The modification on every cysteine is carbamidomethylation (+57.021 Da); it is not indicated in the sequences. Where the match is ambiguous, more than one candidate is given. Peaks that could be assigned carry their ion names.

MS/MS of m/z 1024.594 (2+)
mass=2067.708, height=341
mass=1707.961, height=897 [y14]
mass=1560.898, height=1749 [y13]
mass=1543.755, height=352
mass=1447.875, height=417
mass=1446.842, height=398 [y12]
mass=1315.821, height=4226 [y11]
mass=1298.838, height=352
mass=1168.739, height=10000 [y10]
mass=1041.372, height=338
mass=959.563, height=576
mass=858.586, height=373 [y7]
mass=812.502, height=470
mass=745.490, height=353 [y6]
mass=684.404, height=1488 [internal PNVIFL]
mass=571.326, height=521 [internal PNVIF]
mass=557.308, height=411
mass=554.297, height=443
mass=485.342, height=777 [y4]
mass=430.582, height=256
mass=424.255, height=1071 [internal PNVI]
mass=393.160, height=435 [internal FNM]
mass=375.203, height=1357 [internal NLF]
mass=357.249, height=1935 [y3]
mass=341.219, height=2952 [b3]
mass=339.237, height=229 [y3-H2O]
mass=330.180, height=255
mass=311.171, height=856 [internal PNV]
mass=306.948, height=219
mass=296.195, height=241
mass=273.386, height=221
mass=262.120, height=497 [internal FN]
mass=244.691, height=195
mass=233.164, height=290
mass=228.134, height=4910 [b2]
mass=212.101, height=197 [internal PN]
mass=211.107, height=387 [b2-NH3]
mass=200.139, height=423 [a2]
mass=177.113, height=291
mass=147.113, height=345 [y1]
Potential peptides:
  INLFNMFPNVIFLKPLK, probability 65%
  INLFNMFPNVIFIKPLK, probability 35%
I/L variants: identical fragment masses.

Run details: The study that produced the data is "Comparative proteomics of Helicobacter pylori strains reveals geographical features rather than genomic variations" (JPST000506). Conditions of this sample: organism: Helicobacter pylori. The protease used was trypsin.